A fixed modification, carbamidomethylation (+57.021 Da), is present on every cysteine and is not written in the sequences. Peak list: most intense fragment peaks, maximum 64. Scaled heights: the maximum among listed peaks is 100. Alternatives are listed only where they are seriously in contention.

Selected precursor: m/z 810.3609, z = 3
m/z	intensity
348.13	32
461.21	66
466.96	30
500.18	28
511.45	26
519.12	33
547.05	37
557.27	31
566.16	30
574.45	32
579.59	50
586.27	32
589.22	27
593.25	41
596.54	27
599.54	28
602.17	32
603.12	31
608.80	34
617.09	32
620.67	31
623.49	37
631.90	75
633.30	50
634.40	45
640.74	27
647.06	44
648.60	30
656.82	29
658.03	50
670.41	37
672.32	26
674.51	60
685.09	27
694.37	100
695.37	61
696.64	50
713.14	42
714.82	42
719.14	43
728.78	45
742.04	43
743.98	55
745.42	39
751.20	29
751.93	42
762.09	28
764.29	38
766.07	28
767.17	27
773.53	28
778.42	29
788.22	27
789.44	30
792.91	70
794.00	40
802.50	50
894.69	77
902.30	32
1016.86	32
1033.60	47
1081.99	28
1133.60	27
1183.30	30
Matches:
* VFEKDFGPIDPECTCPTCQK isolated at M+1 (confidence 0.75)
Fragment assignments: 633.30 -> y5 | 1033.60 -> b9 | 623.49 -> b11^2+ | 348.13 -> a3 | 1183.30 -> y9 | 640.74 -> y10^2+ | 685.09 -> y17^3+

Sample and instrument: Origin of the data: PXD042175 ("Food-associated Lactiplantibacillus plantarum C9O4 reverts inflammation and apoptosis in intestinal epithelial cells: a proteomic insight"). The sample was obtained from Homo sapiens. Sample conditions: strain: NCM460; material: colonic epithelial cells; treatment: none (untreated); medium: M3Base medium with 10% FBS. The proteins underwent trypsin digestion. The fragmentation method was HCD, and the measurements were made on Orbitrap Fusion. Fragment masses are of low resolution, good to about 0.5 m/z.